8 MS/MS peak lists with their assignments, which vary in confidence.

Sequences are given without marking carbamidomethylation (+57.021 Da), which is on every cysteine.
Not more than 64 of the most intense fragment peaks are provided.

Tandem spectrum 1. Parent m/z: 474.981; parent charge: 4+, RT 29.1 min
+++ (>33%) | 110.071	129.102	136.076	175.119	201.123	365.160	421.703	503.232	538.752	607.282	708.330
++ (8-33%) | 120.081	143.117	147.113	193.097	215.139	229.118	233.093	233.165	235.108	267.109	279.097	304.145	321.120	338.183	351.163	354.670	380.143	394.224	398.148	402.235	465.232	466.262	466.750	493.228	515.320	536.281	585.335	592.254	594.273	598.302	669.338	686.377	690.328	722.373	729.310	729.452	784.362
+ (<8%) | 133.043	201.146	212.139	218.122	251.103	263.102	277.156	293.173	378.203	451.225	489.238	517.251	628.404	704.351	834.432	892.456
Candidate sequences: {"HEMPPHIYAITDT(-18.01)AYR": "50%", "HEMPPHIYAITD(-18.01)TAYR": "40%"}
Protein match: Myosin-9 (MYH9, P35579)
Labelled peaks under the best match: {"immonium H": 110.071, "immonium Y": 136.076, "y1+": 175.119, "int IT": 215.139, "int YA": 235.108, "b2+": 267.109, "int IY": 277.156, "y5++": 304.145, "y2+": 338.183, "y6++": 354.670, "b6++": 365.160, "b3-H2O+": 380.143, "b3+": 398.148, "b7++": 421.703, "b8++": 503.232, "b9++": 538.752, "b5+": 592.254, "y5+": 607.282, "y6-H2O+": 690.328, "y6+": 708.330, "b6+": 729.310, "y8+": 892.456}

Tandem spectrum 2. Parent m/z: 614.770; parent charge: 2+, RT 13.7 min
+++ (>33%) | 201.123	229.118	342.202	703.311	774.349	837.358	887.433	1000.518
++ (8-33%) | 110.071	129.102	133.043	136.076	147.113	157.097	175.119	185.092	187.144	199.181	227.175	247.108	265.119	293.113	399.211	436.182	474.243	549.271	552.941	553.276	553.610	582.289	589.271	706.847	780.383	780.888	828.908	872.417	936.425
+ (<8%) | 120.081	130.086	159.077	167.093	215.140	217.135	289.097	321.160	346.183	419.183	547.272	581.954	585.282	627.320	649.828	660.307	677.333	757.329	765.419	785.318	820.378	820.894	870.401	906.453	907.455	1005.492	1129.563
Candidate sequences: {"EYVCQLCEK": "95%"}
Formula: C51H81N13O18S2 | Monoisotopic mass: 1227.5264 Da | Bonds covered: 6 of 8 | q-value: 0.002 | Protein match: Histone-lysine N-methyltransferase NSD2 (NSD2, O96028)
Labelled peaks: {"y1-H2O+": 129.102, "y1-NH3+": 130.086, "immonium C(cam)": 133.043, "immonium Y": 136.076, "y1+": 147.113, "a2+": 265.119, "b2+": 293.113, "y6++": 419.183, "y3+": 436.182, "y4+": 549.271, "y5-NH3+": 660.307, "y5+": 677.333, "y6+": 837.358, "y7+": 936.425}

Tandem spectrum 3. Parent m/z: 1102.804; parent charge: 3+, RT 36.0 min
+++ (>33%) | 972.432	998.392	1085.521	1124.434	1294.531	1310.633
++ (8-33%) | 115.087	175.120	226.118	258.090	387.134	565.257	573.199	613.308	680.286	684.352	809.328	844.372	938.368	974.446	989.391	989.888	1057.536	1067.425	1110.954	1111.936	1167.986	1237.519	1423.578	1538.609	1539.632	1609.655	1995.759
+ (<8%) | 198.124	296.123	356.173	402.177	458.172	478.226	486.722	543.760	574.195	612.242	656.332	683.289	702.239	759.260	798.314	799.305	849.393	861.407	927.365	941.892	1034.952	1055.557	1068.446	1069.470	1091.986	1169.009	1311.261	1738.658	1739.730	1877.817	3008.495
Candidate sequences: {"FAHSGLACQLPQPCEADEGLGEEEDSSSER via the M+1 peak": "99%"}
Formula: C134H205N39O55S2 | Monoisotopic mass: 3304.3885 Da | Bonds covered: 21 of 29 | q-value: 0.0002 | Protein match: Protein FAM193B (FAM193B, Q96PV7)
Labelled peaks: {"y1+": 175.120, "int PQ-CO": 198.124, "int PQ": 226.118, "int PC": 258.090, "b3+": 356.173, "int PCE": 387.134, "int PCEA": 458.172, "y4+": 478.226, "b9++": 486.722, "y5+": 565.257, "int PCEAD": 573.199, "int PQPCE": 612.242, "b6+": 613.308, "y6+": 680.286, "b7+": 684.352, "int PCEADE": 702.239, "y7+": 809.328, "b8+": 844.372, "y8+": 938.368, "b9+": 972.432, "y18-H2O++": 989.391, "y18-NH3++": 989.888, "y18++": 998.392, "b19++": 1034.952, "y9+": 1067.425, "b10+": 1085.521, "y20++": 1110.954, "y10+": 1124.434, "y11+": 1237.519, "y12+": 1294.531, "b12+": 1310.633, "y13+": 1423.578, "y14+": 1538.609, "y15+": 1609.655, "y16+": 1738.658, "y18+": 1995.759}

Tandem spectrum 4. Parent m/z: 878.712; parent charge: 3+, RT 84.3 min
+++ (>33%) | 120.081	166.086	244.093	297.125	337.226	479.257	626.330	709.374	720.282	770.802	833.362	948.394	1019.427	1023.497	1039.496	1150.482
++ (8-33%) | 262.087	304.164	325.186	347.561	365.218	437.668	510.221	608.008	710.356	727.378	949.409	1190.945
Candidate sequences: {"NPTDEYLDAMM(+15.99)NEAPGPINFTMF": "80%", "NPTDEYLDAM(+15.99)MNEAPGPINFTMF": "10%"}
Protein match: Myosin regulatory light chain 12A (MYL12A, P19105)
Labelled peaks under the best match: {"immonium F": 120.081, "y1+": 166.086, "int NE": 244.093, "int M(+15.99)N": 262.087, "y2+": 297.125, "int PIN": 325.186, "int PGPI": 365.218, "int PGPIN": 479.257, "int PGPINF": 626.330, "b6+": 720.282, "b7+": 833.362, "b8+": 948.394, "b9+": 1019.427, "y9+": 1023.497, "b10+": 1150.482}

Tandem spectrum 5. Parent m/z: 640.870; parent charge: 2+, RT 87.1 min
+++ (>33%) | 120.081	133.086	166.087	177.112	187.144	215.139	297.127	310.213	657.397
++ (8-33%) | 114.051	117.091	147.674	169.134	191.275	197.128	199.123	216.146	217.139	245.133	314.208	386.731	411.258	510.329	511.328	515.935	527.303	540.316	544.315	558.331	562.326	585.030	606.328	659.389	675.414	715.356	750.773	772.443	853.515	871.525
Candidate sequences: {"TLVFTLPVIMF": "99%"}
Formula: C64H101N11O14S | Monoisotopic mass: 1279.7250 Da | Bonds covered: 7 of 10 | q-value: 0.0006 | Protein match: Probable ATP-dependent RNA helicase DDX41 (DDX41, Q9UJV9)
Labelled peaks: {"immonium F": 120.081, "y1+": 166.087, "a2+": 187.144, "b2-H2O+": 197.128, "b2+": 215.139, "int IM-CO": 217.139, "int IM": 245.133, "y2+": 297.127, "int LPV": 310.213, "b3+": 314.208, "int TLPV": 411.258, "b5-H2O+": 544.315, "b5+": 562.326, "y5+": 606.328, "b6-H2O+": 657.397, "b6+": 675.414, "b8-H2O+": 853.515, "b8+": 871.525}

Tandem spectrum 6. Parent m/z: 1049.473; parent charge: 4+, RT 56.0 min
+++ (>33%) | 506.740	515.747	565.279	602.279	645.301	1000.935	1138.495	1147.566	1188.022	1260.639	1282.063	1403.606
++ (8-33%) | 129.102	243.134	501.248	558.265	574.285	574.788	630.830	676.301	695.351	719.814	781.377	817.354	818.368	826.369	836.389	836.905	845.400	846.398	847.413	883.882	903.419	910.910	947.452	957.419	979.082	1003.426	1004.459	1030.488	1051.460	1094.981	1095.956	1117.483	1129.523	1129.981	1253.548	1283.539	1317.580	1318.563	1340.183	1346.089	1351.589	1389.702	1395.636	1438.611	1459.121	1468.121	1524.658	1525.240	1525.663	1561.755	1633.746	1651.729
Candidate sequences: {"KQSEEPFTTVLENGAGMVSSTSFN(+0.98)GGVSPHNWGDSGPPCK via the M+1 peak": "90%"}
Formula: C179H269N49O64S2 | Monoisotopic mass: 4192.8742 Da | Bonds covered: 26 of 39 | Protein match: Death domain-associated protein 6 (DAXX, Q9UER7)
Labelled peaks: {"y1-H2O+": 129.102, "int LE": 243.134, "y4+": 501.248, "b9-H2O++": 515.747, "y5+": 558.265, "b10-H2O++": 565.279, "b10++": 574.285, "b10++ iso1": 574.788, "b5+": 602.279, "b11++": 630.830, "y6+": 645.301, "y12++": 676.301, "b12++": 695.351, "y13++": 719.814, "y8+": 817.354, "y16++": 826.369, "b16-NH3++": 836.389, "b7+": 846.398, "y17++": 883.882, "b8+": 947.452, "y18++": 957.419, "y19++": 1000.935, "y9+": 1003.426, "b9-H2O+": 1030.488, "y20++": 1051.460, "y21++": 1094.981, "y10+": 1117.483, "y22-NH3++": 1129.981, "y22++": 1138.495, "b10+": 1147.566, "y23++": 1188.022, "y24++": 1253.548, "b11+": 1260.639, "y25++": 1282.063, "y26++": 1317.580, "y27++": 1346.089, "y12+": 1351.589, "b12+": 1389.702, "y13+": 1438.611, "y29-NH3++": 1459.121, "y16-H2O+": 1633.746, "y16+": 1651.729}

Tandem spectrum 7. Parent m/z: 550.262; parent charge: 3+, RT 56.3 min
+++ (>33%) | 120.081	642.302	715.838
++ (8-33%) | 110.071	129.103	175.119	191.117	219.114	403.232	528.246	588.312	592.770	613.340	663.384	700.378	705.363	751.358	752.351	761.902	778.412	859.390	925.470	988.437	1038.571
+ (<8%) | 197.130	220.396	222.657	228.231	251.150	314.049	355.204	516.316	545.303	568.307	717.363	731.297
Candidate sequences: {"FAFVEFADQNSVPR and a sodium ion in place of a proton (+21.982 Da), position not fixed by the fragments": "90%"}
Protein match: Splicing regulatory glutamine/lysine-rich protein 1 (SREK1, Q8WXA9)
Labelled peaks: {"immonium F": 120.081, "y1+": 175.119, "a2+": 191.117, "int VP": 197.130, "b2+": 219.114, "y9++": 528.246, "y10++": 592.770, "y11++": 642.302, "y6+": 700.378, "y12++": 715.838, "y13++": 751.358}

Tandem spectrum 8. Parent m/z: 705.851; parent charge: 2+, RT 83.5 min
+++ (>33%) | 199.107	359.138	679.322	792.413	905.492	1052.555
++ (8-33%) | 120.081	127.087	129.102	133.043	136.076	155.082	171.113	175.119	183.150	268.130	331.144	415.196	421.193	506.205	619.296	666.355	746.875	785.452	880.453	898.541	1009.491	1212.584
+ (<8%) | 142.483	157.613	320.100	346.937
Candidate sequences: {"(+26.02)-TACFLLPMFER": "85%"}
Monoisotopic mass: 1409.6836 Da | Bonds covered: 6 of 10 | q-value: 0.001 | Protein match: ATP-dependent RNA helicase DDX54 (DDX54, Q8TDD1)
Labelled peaks: {"immonium F": 120.081, "immonium C(cam)": 133.043, "a2+": 171.113, "y1+": 175.119, "b2+": 199.107, "a3+": 331.144, "b3+": 359.138, "int CFL": 421.193, "b4+": 506.205, "b5+": 619.296, "y5+": 679.322, "y6+": 792.413, "y7+": 905.492, "y8+": 1052.555, "y9+": 1212.584}

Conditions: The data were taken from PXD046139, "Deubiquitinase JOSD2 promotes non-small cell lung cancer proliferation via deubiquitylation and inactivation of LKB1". Species of origin: Homo sapiens. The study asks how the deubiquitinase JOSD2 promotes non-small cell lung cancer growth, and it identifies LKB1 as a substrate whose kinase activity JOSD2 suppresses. Experimental condition: material: cell lysate affinity pull-down. Enzyme: trypsin. Instrument used: Q Exactive Plus. Fragmentation used: HCD.